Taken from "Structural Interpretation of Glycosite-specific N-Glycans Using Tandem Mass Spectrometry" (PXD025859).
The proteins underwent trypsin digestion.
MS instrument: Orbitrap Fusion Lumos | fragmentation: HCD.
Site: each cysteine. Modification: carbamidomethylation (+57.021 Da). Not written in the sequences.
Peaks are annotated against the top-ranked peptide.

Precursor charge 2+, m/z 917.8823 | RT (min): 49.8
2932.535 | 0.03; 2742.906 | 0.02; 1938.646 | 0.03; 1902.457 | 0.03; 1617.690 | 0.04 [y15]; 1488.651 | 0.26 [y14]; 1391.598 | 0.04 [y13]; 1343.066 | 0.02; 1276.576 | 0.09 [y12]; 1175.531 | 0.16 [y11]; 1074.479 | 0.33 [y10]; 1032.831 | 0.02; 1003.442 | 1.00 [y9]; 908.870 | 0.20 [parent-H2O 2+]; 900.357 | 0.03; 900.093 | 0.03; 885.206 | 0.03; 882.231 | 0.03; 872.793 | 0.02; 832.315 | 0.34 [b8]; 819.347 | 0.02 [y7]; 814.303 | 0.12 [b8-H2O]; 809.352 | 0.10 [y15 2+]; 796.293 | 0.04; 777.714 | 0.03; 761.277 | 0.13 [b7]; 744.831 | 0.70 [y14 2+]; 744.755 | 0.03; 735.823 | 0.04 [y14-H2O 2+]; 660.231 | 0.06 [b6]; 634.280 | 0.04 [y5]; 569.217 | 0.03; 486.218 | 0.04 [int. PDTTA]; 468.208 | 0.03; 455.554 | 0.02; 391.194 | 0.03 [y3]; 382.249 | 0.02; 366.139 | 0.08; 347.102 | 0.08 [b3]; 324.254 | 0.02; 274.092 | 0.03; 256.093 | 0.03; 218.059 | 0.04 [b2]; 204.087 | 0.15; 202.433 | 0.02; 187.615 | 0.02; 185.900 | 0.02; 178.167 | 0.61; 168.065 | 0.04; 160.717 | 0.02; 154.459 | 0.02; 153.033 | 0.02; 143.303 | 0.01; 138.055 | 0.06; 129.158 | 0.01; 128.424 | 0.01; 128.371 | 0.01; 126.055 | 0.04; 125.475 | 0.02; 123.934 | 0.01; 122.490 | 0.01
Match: GCEPDTTAPSGQNESER
Estimated probability: 0.99
Modifications: only the fixed ones
Calculated mass: 1833.7435 Da
Mass error: +3.5 ppm
Bond coverage: 10 of 16
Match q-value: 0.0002
Protein: Voltage-dependent R-type calcium channel subunit alpha-1E (Cacna1e, Q61290)
Location: 1680-1696
Precursor neutral mass: 1833.750 Da
Order not fixed by the main ion series: G1-C2, P9-S10, G11-Q12, N13-E14, S15-R17